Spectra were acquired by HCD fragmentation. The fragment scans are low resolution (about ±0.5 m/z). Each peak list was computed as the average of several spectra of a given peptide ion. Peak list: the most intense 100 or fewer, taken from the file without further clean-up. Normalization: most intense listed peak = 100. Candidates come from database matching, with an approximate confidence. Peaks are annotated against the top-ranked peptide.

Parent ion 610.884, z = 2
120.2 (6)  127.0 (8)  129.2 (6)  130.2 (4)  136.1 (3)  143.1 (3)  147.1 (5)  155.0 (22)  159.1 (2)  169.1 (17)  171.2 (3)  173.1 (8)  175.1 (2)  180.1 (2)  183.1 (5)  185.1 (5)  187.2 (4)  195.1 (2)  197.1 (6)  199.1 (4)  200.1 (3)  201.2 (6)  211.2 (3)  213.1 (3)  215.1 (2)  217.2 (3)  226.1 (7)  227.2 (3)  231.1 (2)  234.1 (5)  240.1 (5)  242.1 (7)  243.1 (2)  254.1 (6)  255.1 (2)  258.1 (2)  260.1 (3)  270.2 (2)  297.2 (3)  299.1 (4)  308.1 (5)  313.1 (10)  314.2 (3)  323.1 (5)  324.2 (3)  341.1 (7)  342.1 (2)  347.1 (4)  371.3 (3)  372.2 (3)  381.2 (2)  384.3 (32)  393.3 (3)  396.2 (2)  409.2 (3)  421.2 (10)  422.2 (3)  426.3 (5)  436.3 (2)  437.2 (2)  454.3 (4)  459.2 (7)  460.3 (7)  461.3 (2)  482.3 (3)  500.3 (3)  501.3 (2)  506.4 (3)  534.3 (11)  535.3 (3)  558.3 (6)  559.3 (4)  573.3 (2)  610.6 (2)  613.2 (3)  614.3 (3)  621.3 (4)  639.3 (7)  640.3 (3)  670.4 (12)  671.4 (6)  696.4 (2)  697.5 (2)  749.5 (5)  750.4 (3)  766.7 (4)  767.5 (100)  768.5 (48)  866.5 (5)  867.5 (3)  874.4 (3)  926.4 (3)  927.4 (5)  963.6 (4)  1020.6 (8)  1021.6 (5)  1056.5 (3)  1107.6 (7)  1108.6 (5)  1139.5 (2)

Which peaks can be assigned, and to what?
147.1 = y1, 234.1 = y2, 347.1 = y3, 460.3 = y4, 573.3 = y5, 670.4 = y6, 767.5 = y7, 384.3 = y7++, 866.5 = y8, 963.6 = y9, 1020.6 = y10, 1107.6 = y11, 201.2 = b2, 258.1 = b3, 454.3 = b5, 874.4 = b9, 749.5 = y7-H2O, 183.1 = b2-H2O, 240.1 = b3-H2O, 436.3 = b5-H2O, 534.3 = b6-NH3, 173.1 = a2, 426.3 = a5, 461.3 = y4 isotope, 535.3 = b6-NH3 isotope, 671.4 = y6 isotope, 768.5 = y7 isotope, 867.5 = y8 isotope, 1021.6 = y10 isotope, 1108.6 = y11 isotope

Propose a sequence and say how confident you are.
#1 LSGPVPPLLLSK [near certain, 99%]

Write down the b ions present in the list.
b2, b3, b5 and b9.

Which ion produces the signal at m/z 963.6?
The peak at m/z 963.6 comes from y9, that is, the last 9 residues (PVPPLLLSK), charge 1+.

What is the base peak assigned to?
The annotation at m/z 767.5 is y7, which stands for the last 7 residues (PPLLLSK), charge 1+.

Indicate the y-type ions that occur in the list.
y1, y2, y3, y4, y5, y6, y7, y8, y9, y10 and y11.